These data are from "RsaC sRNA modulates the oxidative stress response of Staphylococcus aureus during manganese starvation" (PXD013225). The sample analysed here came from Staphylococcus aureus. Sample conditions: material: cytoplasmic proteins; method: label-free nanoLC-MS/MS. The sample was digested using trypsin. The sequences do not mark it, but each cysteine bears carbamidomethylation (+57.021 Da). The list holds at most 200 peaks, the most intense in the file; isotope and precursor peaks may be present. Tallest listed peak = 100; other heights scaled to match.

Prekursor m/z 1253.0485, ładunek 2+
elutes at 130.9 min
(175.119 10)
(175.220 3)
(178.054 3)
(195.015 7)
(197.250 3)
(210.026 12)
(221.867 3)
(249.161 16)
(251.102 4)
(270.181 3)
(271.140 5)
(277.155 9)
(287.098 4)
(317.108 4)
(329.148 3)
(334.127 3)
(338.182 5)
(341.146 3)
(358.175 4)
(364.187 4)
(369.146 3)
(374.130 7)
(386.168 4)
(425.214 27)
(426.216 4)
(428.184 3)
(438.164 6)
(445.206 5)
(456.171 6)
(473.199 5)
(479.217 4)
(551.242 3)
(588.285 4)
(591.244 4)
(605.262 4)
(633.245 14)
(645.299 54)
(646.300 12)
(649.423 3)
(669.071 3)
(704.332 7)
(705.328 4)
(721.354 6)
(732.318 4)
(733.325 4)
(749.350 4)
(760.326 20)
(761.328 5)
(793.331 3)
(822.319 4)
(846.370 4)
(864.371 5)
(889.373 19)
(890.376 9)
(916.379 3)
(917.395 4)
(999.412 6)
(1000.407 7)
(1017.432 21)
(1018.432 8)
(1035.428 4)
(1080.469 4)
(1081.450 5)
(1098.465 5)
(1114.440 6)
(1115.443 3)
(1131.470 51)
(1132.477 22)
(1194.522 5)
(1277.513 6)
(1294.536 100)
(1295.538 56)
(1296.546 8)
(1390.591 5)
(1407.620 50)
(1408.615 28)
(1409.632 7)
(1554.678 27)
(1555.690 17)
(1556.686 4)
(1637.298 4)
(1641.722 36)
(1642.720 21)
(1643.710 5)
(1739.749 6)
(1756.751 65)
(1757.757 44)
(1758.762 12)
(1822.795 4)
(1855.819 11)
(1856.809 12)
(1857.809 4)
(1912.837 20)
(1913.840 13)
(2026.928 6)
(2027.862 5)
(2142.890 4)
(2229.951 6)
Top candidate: LYSDNGVDSFIYNQEDGYSYR (0.99)
PTMs: none
Chemical formula: C111H153N27O40
Calculated mass: 2504.0768 Da
Mass error: +2.2 ppm
Precursor neutral mass: 2504.082 Da
Assignments: 175.119 = y1, 338.182 = y2, 425.214 = y3, 588.285 = y4, 645.299 = y5, 760.326 = y6, 889.373 = y7, 1017.432 = y8, 1131.470 = y9, 1294.536 = y10, 1407.620 = y11, 1554.678 = y12, 1641.722 = y13, 1756.751 = y14, 1855.819 = y15, 1912.837 = y16, 277.155 = b2, 364.187 = b3, 479.217 = b4, 749.350 = b7, 864.371 = b8, 1098.465 = b10, 999.412 = y8-H2O, 1000.407 = y8-NH3, 1114.440 = y9-NH3, 1277.513 = y10-NH3, 1390.591 = y11-NH3, 633.245 = b6-NH3, 732.318 = b7-NH3, 846.370 = b8-H2O, 1080.469 = b10-H2O, 1081.450 = b10-NH3, 1194.522 = b11-NH3, 249.161 = a2, 721.354 = a7, 251.102 = int(YS), 271.140 = int(NGV), 287.098 = int(DNG), 317.108 = int(SDN), 374.130 = int(SDNG), 386.168 = int(DNGV), 426.216 = y3 isotope, 646.300 = y5 isotope, 733.325 = b7-NH3 isotope, 761.328 = y6 isotope, 890.376 = y7 isotope, 1018.432 = y8 isotope, 1115.443 = y9-NH3 isotope, 1132.477 = y9 isotope, 1295.538 = y10 isotope, 1296.546 = y10 2nd isotope, 1408.615 = y11 isotope, 1555.690 = y12 isotope, 1556.686 = y12 2nd isotope, 1642.720 = y13 isotope, 1643.710 = y13 2nd isotope, 1757.757 = y14 isotope, 1758.762 = y14 2nd isotope, 1856.809 = y15 isotope, 1857.809 = y15 2nd isotope, 1913.840 = y16 isotope